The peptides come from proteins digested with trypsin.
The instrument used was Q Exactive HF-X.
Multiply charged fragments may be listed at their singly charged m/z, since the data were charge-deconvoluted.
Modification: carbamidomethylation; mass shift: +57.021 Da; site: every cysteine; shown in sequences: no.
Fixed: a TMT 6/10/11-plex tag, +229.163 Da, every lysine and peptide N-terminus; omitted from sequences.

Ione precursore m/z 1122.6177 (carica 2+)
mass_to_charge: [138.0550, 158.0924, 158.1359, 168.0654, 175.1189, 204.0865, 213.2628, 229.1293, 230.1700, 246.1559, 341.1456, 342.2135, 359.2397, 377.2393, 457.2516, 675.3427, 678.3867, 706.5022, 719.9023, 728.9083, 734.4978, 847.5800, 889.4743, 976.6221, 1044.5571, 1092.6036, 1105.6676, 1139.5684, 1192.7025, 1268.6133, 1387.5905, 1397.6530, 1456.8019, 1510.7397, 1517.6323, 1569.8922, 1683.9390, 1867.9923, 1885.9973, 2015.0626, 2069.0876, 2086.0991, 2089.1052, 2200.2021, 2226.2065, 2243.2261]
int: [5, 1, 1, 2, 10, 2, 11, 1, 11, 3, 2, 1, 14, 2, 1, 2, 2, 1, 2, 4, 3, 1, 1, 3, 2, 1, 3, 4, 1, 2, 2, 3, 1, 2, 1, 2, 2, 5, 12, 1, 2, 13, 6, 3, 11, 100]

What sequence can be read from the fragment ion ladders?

Charge 2+ and m/z 1122.6177 put the neutral mass of the precursor at 2243.221 Da.

The y-ion series, read from the C-terminus, with a start of 19.018 (water plus a proton):
y1 175.1189: +156.1011 = R
y2 246.1559: +71.0370 = A
y3 359.2397: +113.0838 = L/I
y ion 675.3427: +316.1030 = an unassigned stretch
y ion 889.4743: +214.1316 = possibly L/I + T (order not shown)
y ion 1139.5684: +250.0941 = possibly S + Y (order not shown)
y ion 1268.6133: +129.0449 = E
y ion 1397.6530: +129.0397 = E
y ion 1510.7397: +113.0867 = L/I
y ion 1867.9923: +357.2526 = K(+229.16)
The whole peptide (MH+) lies 376.24 above the last y ion, matching F with the terminal +229.16

b ions read from the N-terminal end; the starting point is a proton (1.007):
b1 377.2393: +376.2320 = F with the terminal +229.16
b2 734.4978: +357.2585 = K(+229.16)
b3 847.5800: +113.0822 = L/I
b4 976.6221: +129.0421 = E
b5 1105.6676: +129.0455 = E
b6 1192.7025: +87.0349 = S
b8 1456.8019: +264.0994 = possibly T + Y (order not shown)
b9 1569.8922: +113.0903 = L/I
b10 1683.9390: +114.0468 = N
b12 1885.9973: +202.0583 = possibly A + M, or D + S (order not shown)
Last b ion to MH+ minus water: 340.22 = an unassigned stretch

Joining the ladders at b 1192.7025 and y 889.4743: 163.06 = Y
Joining the ladders at b 1456.8019 and y 889.4743: 101.04 = T

These singly charged ions give only part of the sequence: FKLEESYTLN(202.0583 Da)LAR. I and L are not distinguished.

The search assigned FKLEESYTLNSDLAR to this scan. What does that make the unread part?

The gap of 202.0583 is SD, calculated 202.059.
Whole peptide: calculated 2243.220 Da, measured 2243.221.

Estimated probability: 0.99
Peaks accounted for: y1-17 = 158.0924, y1 = 175.1189, y2-17 = 229.1293, cleaved tag = 230.1700, y2 = 246.1559, y3-17 = 342.2135, y3 = 359.2397, b1 = 377.2393, y6 = 675.3427, b7^2 = 678.3867, a2 = 706.5022, b8-18^2 = 719.9023, b8^2 = 728.9083, b2 = 734.4978, b3 = 847.5800, y8 = 889.4743, b4 = 976.6221, b5 = 1105.6676, y10 = 1139.5684, b6 = 1192.7025, y11 = 1268.6133, y12 = 1397.6530, b8 = 1456.8019, y13 = 1510.7397, b9 = 1569.8922, b10 = 1683.9390, y14 = 1867.9923, b12 = 1885.9973